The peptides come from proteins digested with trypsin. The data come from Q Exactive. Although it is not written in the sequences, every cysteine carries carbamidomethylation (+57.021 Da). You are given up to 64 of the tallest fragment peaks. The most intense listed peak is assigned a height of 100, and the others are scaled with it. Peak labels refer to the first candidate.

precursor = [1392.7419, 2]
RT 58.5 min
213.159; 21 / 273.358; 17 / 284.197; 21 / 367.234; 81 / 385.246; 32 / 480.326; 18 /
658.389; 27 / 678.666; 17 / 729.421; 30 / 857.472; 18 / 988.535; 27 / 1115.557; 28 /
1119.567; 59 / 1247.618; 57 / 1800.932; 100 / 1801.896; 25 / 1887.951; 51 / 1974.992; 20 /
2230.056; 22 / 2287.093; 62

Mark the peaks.
658.389	y6
729.421	y7
857.472	y8
988.535	y9
1119.567	y10
1247.618	y11
1800.932	y16
1887.951	y17
1974.992	y18
1115.557	y21²⁺
213.159	b2
284.197	b3
385.246	b4
367.234	b4-H2O

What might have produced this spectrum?
IVATIGPASSSPETLLQMMQAGLDVVR
How sure: 0.99
Not ruled out: -

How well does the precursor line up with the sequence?
The computed m/z is 1392.7353; the error is therefore +4.7 ppm.

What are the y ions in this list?
y6, y7, y8, y9, y10, y11, y16, y17, y18 and y21.

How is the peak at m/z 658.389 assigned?
The peak at m/z 658.389 is assigned to y6, which represents the last 6 residues (GLDVVR), charge 1+.

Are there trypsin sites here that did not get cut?
Zero missed sites.